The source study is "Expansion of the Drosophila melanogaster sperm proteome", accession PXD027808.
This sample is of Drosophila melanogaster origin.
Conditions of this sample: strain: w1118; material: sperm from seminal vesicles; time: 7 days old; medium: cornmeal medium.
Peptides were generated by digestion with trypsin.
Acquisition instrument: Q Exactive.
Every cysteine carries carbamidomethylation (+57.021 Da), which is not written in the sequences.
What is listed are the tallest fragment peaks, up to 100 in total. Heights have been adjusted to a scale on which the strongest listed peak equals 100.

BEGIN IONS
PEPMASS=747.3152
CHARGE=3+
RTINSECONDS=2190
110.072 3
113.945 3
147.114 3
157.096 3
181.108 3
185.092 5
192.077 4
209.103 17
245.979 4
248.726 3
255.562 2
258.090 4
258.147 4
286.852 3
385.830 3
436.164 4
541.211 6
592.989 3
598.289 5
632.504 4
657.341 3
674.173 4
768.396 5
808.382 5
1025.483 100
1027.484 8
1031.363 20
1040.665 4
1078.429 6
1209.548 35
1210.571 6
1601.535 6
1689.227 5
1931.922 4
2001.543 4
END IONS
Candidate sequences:
1) AHTCACNTDPSPCGLGHQEK [very likely, 90%]
Error: +1.5 ppm
Explained intensity: 71%
Bond coverage: 7 of 19
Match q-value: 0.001
Observed mass: 2238.924 Da
Stretches of unproven order: A1-H2, T3-A5, C6-D9, P10-S11, P12-C13, G14-L15, G16-E19
Matched peaks:
- y(1)+, 147.114
- y(5)+, 598.289
- y(7)+, 768.396
- y(9)+, 1025.483
- y(11)+, 1209.548
- b(2)+, 209.103
- b(5)+, 541.211
- b(9)+, 1031.363
- y(2)-H2O+, 258.147
- a(2)+, 181.108
- int. PS-CO, 157.096
- int. PS, 185.092
- int. PC, 258.090
- immonium H, 110.072